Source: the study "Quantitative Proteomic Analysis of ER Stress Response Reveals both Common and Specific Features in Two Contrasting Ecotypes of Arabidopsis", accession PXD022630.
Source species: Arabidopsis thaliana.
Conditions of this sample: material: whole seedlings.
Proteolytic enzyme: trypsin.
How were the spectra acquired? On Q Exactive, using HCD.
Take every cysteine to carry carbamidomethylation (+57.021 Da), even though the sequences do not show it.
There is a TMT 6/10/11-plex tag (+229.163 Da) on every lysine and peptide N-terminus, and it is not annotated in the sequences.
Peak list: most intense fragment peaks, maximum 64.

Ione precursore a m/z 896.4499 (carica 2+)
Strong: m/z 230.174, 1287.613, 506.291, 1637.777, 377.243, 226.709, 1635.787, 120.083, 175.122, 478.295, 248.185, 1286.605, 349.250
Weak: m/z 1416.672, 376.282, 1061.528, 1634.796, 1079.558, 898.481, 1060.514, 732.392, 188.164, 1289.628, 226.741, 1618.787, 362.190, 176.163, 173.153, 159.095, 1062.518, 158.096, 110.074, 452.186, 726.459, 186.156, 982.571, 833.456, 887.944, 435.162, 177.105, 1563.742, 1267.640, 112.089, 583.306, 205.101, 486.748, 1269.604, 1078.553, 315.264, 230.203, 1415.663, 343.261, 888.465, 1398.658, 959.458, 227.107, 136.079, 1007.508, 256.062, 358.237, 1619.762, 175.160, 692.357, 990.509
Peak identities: 175.122 -> y1 +R; 583.306 -> y5; 959.458 -> y9; 1060.514 -> y10 +T; 1286.605 -> y12 +PE; 1415.663 -> y13 +E; 377.243 -> b1 +F; 506.291 -> b2 +E; 732.392 -> b4 +PE; 833.456 -> b5 +T; 1007.508 -> b7 +SS; 1078.553 -> b8 +A; 158.096 -> y1-NH3; 362.190 -> y3-NH3; 1269.604 -> y12-NH3; 1398.658 -> y13-NH3; 349.250 -> a1; 478.295 -> a2; 887.944 -> prec-NH3^2+; 112.089 -> immonium R-NH3; 120.083 -> immonium F; 230.174 -> intact tag
Leading candidate: FEPETSSAMGFGFR, confident, 99%
Modifications: only the fixed ones
Theoretical neutral mass: 1790.8501 Da
Mass error: +19.6 ppm
Intensity explained: 48%
Bonds covered: 8 of 13
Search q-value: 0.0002
Protein's organism: Arabidopsis thaliana
Precursor neutral mass: 1790.885 Da